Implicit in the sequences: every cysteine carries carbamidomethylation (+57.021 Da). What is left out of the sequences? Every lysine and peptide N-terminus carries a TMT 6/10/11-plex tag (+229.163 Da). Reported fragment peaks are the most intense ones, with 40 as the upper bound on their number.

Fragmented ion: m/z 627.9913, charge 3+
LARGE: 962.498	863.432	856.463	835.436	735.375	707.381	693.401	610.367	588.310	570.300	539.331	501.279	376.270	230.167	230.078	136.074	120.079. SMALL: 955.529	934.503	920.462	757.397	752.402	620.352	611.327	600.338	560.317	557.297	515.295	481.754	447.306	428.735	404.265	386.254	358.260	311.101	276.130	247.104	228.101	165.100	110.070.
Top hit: GVN(+0.98)SFQVYM(+15.99)AYK (high, 99%)
Calculated monoisotopic mass: 1880.9748 Da
Error: -12.1 ppm
Backbone bonds with an ion: 10 of 11
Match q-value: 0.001
Taxon: Mus musculus
Residues whose order the peaks leave open: G1-V2
Assignments: 588.31 is b4; 136.07 is immonium Y; 120.08 is immonium F; 610.37 is y3; 863.43 is b6; 501.28 is b3; 539.33 is y2; 376.27 is y1; 735.38 is b5; 693.40 is y4-CH4SO; 570.30 is b4-H2O; 856.46 is y5-CH4SO; 962.50 is b7; 230.17 is whole tag; 835.44 is a6; 707.38 is a5; 386.25 is b2; 934.50 is a7; 276.13 is internal-FQ; 757.40 is y4; 311.10 is internal-YM(+15.99); 358.26 is a2; 955.53 is y6-CH4SO; 920.46 is y5; 560.32 is a4

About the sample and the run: Taxonomy: Mus musculus. Experimental condition: run type: fraction series; material: striatum; mixed conditions: vehicle + L-dopa and sitagliptin + L-dopa; fraction: fraction 11. The proteins were cleaved with trypsin. Data were collected with HCD fragmentation on Orbitrap Exploris 240.